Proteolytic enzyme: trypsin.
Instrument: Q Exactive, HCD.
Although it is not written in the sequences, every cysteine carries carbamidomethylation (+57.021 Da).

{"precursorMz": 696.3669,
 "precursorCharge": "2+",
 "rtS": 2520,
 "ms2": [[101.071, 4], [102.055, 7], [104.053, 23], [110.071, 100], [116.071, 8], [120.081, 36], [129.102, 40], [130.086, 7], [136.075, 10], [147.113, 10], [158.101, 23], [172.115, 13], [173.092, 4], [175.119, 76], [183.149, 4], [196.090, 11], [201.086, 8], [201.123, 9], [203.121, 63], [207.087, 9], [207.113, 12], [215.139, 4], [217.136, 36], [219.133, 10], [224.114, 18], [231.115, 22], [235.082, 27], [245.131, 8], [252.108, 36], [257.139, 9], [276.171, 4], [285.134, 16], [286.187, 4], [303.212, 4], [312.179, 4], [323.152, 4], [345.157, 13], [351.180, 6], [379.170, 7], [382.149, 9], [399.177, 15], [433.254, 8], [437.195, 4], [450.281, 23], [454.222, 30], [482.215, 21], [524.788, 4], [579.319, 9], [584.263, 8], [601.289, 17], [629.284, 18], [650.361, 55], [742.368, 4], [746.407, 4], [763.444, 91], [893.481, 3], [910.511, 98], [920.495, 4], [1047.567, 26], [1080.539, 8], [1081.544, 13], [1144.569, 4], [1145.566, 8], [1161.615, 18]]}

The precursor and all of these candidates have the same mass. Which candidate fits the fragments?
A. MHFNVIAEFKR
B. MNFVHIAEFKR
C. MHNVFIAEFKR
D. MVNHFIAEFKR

D
Ion types: b and y; matched: 8 for A, 8 for B, 10 for C and 14 for D.

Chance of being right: 0.99
Peak annotations: imm(H) = 110.07 | y7+ = 910.51 | y6+ = 763.44 | y1+ = 175.12 | a2+ = 203.12 | y5+ = 650.36 | int(NH) = 252.11 | imm(F) = 120.08 | a4+ = 454.22 | y8+ = 1047.57 | y3+ = 450.28 | imm(M) = 104.05 | b2+ = 231.12 | b4+ = 482.22 | int(NH-CO) = 224.11 | b5+ = 629.28 | y9+ = 1161.62 | a5+ = 601.29 | int(HF) = 285.13 | int(NHF) = 399.18 | b3+ = 345.16 | int(HF-CO) = 257.14 | y4+ = 579.32 | int(AE) = 201.09 | y3-NH3+ = 433.25 | imm(E) = 102.06 | b6+ = 742.37 | y2+ = 303.21 | y2-NH3+ = 286.19 | y6-NH3+ = 746.41 | int(FK) = 276.17 | int(AE-CO) = 173.09 | y7-NH3+ = 893.48